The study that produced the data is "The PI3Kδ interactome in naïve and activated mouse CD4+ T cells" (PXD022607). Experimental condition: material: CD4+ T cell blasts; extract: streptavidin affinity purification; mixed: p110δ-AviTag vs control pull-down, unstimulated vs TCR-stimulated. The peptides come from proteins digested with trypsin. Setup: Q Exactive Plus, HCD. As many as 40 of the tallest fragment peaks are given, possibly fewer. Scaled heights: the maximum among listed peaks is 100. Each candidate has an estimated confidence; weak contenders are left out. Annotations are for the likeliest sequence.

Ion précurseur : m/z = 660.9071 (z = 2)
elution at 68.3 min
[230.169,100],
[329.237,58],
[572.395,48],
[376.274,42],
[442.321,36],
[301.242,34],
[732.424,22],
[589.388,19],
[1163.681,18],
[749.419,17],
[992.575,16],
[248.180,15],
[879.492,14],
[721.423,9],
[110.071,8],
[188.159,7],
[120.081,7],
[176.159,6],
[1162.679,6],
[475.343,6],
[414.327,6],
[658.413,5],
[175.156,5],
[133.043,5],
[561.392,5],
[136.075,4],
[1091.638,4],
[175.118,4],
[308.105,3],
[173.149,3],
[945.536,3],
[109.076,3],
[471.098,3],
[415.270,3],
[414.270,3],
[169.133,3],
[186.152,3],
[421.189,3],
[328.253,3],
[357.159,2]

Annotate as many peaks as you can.
376.274 → y1 +K(tmt)
475.343 → y2 +V
572.395 → y3 +P
732.424 → y4 +C(cam)
879.492 → y5 +F
992.575 → y6 +L
329.237 → b1 +(tmt)-V
442.321 → b2 +L
589.388 → b3 +F
749.419 → b4 +C(cam)
945.536 → b6 +PV
301.242 → a1
414.327 → a2
561.392 → a3
721.423 → a4
308.105 → int. FC(cam)
357.159 → int. C(cam)PV
421.189 → int. LFC(cam)
120.081 → imm(F)
133.043 → imm(C(cam))
230.169 → whole tag

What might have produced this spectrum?
(tmt)-VLFC(cam)PVK(tmt)
How sure: almost certain
Could also be: n/a